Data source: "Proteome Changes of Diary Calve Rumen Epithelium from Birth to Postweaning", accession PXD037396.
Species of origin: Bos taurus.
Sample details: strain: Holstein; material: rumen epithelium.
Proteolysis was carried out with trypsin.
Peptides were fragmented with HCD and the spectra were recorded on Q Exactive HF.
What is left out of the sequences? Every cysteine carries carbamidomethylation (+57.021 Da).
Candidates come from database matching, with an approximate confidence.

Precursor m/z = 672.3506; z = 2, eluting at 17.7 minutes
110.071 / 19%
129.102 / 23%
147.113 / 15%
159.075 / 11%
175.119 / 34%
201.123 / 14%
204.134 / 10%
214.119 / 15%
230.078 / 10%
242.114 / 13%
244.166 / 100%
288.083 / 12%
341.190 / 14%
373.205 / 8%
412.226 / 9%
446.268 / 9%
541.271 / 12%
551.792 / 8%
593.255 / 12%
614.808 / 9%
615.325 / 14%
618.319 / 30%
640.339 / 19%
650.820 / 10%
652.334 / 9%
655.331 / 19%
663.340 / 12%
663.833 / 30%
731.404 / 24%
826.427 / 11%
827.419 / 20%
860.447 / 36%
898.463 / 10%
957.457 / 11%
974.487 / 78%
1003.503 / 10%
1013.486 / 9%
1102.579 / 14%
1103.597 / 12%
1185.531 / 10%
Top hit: (+26)-NTKNEISELNR [0.75]
Explained peaks:
y8	974.487
y7	860.447
y1	175.119
prec-NH3²⁺	663.833
y5	618.319
y6	731.404
a2	214.119
int(IS)	201.123
y9	1102.579
b2	242.114
prec-H2O²⁺	663.340
y8-NH3	957.457
y9²⁺	551.792